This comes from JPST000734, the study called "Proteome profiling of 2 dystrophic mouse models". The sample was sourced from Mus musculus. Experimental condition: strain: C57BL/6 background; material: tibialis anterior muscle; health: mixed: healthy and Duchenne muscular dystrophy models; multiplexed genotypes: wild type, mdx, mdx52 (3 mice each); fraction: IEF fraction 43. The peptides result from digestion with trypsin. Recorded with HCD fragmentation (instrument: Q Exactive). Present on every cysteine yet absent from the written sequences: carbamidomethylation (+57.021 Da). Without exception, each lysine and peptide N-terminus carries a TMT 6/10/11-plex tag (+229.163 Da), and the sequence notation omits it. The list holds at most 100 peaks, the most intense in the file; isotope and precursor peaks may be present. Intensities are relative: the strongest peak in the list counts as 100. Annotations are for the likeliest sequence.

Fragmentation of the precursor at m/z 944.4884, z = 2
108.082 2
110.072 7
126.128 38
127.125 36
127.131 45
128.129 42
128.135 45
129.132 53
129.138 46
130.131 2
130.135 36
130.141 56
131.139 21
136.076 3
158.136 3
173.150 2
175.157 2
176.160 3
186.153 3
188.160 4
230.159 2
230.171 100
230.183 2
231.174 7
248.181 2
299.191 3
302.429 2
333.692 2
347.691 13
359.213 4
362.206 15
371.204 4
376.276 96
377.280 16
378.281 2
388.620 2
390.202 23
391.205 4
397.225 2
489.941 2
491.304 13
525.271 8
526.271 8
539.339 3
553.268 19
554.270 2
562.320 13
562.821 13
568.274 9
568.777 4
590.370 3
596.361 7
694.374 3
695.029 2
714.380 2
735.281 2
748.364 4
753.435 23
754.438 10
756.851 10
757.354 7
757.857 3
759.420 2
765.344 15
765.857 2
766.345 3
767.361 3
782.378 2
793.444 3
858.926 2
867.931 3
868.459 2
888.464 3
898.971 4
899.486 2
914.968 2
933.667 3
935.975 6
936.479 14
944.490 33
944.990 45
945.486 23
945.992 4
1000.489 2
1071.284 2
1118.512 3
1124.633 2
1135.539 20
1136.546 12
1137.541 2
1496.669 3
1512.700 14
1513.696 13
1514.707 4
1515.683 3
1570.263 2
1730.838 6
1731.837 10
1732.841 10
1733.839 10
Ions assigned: 376.276 is y1, 491.304 is y2, 590.370 is y3, 753.435 is y4, 868.459 is y5, 562.320 is y7++, 390.202 is b1, 553.268 is b2, 765.344 is b4, 1135.539 is b7, 568.274 is b7++, 1512.700 is b10, 756.851 is b10++, 1118.512 is b7-NH3, 362.206 is a1, 525.271 is a2, 935.975 is parent-NH3++, 944.490 is parent++, 371.204 is DRV internal, 136.076 is Imm-Y, 230.171 is intact tag, 126.128 is reporter ion, 127.125 is reporter ion, 127.131 is reporter ion, 128.129 is reporter ion, 128.135 is reporter ion, 129.132 is reporter ion, 129.138 is reporter ion, 130.131 is reporter ion, 130.135 is reporter ion, 130.141 is reporter ion, 131.139 is reporter ion, 231.174 is intact tag isotope, 377.280 is y1 isotope, 378.281 is y1 2nd isotope, 391.205 is b1 isotope, 554.270 is b2 isotope, 562.821 is y7++ isotope, 568.777 is b7++ isotope, 754.438 is y4 isotope, 757.354 is b10++ isotope, 757.857 is b10++ 2nd isotope, 766.345 is b4 isotope, 936.479 is parent-NH3++ isotope, 944.990 is parent++ isotope, 945.486 is parent++ 2nd isotope, 945.992 is parent++ 3rd isotope, 1136.546 is b7 isotope, 1137.541 is b7 2nd isotope, 1513.696 is b10 isotope, 1514.707 is b10 2nd isotope
Best match: CYPDRVDYVDK 0.99
Molecular formula: C78[13C]8H132N18[15N]2O25S | Calculated mass: 1886.9602 Da | Precursor mass error: +1.1 ppm | Matched intensity: 85% | Organism: Mus musculus | Measured neutral mass: 1886.962 Da